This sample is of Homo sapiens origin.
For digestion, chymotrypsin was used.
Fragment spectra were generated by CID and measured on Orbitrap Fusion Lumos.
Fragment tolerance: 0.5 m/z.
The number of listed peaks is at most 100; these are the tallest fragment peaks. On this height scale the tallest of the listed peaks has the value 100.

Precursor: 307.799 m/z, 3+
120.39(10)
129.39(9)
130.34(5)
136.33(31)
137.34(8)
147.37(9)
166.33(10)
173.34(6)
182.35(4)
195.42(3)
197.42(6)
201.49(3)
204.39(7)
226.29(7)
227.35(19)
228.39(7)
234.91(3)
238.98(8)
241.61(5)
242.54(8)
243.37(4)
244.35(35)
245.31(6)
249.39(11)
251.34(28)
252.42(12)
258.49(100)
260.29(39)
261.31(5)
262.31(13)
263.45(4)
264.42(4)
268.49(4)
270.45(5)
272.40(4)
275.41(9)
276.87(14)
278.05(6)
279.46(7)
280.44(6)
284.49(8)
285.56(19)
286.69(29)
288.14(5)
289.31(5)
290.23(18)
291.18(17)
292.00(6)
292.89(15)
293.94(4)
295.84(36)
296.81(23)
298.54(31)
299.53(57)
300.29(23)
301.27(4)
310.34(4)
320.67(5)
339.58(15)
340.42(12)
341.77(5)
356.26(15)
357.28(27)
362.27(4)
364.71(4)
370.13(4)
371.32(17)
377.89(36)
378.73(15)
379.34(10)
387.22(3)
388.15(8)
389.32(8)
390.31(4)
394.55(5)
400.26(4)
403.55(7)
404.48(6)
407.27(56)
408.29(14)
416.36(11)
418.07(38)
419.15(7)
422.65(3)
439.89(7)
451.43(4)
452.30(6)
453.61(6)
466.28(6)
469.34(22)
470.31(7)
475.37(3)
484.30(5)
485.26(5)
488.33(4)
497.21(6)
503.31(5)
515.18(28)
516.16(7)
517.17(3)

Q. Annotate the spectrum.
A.
- y3, 418.07
- y4, 515.18
- y4++, 258.49
- y5++, 339.58
- b3, 407.27
- immonium Y, 136.33
- b3 M+1, 408.29
- y3 M+1, 419.15
- y4 M+1, 516.16

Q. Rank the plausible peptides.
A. SRYPDHM(ox)
Confidence: good, 90%
Other contenders: nothing close

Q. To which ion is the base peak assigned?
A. The m/z 258.49 peak is y4++, meaning the last 4 residues (PDHM), charge 2+.

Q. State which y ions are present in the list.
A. y3, y4 and y5.

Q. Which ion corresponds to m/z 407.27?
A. The m/z 407.27 peak is b3, meaning the first 3 residues (SRY), charge 1+.